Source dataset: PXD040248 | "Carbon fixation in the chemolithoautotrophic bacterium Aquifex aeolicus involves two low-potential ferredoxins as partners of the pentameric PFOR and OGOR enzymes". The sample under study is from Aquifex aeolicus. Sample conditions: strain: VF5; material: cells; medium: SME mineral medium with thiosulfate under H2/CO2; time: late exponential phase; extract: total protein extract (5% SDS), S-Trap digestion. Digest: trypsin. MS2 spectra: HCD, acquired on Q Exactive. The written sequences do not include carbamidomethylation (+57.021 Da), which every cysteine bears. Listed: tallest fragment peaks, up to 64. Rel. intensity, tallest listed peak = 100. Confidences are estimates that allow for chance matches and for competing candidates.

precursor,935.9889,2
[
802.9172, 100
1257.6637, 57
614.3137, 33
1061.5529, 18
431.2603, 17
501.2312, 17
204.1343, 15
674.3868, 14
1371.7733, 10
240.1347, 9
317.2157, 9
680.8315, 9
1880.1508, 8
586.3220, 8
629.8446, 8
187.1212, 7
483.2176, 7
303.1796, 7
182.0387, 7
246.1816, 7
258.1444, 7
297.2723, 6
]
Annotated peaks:
  204.1343 y2
  240.1347 b2-H2O
  258.1444 b2
  317.2157 y3
  431.2603 y4
  483.2176 b5-H2O
  501.2312 b5
  586.3220 a6
  614.3137 b6
  674.3868 y7
  1061.5529 y10
  1257.6637 y12
Interpretation: KEAGDLPVCNLGSVNLGK
Confidence: 90%
Mods: only the fixed ones; Mass error: +0.7 ppm; From protein: Ribonucleoside-diphosphate reductase subunit alpha (nrdA, O66503); Location: 513-530; Taxon: Aquifex aeolicus